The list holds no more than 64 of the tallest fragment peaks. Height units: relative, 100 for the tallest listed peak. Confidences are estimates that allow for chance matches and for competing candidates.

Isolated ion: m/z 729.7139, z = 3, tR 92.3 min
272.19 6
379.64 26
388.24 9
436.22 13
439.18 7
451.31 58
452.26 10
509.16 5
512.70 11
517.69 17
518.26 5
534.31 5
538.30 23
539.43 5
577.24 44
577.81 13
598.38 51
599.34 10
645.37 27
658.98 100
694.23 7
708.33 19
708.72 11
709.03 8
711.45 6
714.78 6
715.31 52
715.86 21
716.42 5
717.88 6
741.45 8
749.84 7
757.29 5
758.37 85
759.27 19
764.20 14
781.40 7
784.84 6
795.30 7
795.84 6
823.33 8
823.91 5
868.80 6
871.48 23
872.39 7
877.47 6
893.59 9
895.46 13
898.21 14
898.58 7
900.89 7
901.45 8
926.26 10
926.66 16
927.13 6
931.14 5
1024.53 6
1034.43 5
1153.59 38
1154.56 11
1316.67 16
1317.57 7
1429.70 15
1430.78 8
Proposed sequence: (tmtpro)-LQVSYEEYLC(cam)M(ox)K(tmtpro) 99%
Modifications: a TMTpro tag on the N-terminus, carbamidomethylation on C10, oxidation on M11 and a TMTpro tag on K12; Formula: C85[13C]14H157N17[15N]4O29S2; Calculated monoisotopic mass: 2186.1249 Da; Explained intensity: 68%; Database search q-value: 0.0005; Protein match: Glucocorticoid receptor (NR3C1, P04150); Residues: 656-667; Measured neutral mass: 2186.120 Da; Residues the ladder does not order: L1-V3, S4-Y5
Matched peaks:
  379.64 y3++
  436.22 y4++
  451.31 y1
  452.26 y1 isotope
  512.70 b6++
  517.69 y5++
  577.24 b7++
  598.38 y2
  599.34 y2 isotope
  645.37 b3
  658.98 b8++
  715.31 b9++
  758.37 y3
  759.27 y3 isotope
  795.30 b10++
  871.48 y4
  872.39 y4 isotope
  877.47 b5-H2O
  895.46 b5
  1024.53 b6
  1034.43 y5
  1153.59 b7
  1154.56 b7 isotope
  1316.67 b8
  1317.57 b8 isotope
  1429.70 b9
  1430.78 b9 isotope

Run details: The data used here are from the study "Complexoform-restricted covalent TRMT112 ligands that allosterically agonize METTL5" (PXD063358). This sample is of Homo sapiens origin. Experimental condition: strain: Ramos; material: cells; extract: streptavidin enrichment of probe-labelled proteins (protein-directed ABPP); method: TMT multiplex, MS3, Orbitrap; multiplexed conditions: DMSO or competitors FWG-1A, FWG-1B, FWG-2A, FWG-2B (50 µM, 3 h) followed by alkyne probes FWG-3A, FWG-3B, FWG-4A, FWG-4B (10 µM, 1 h); fraction: 08. The protein sample was treated with trypsin for digestion. Fragmentation mode: CID. Expect fragment mass errors of up to 0.5 m/z.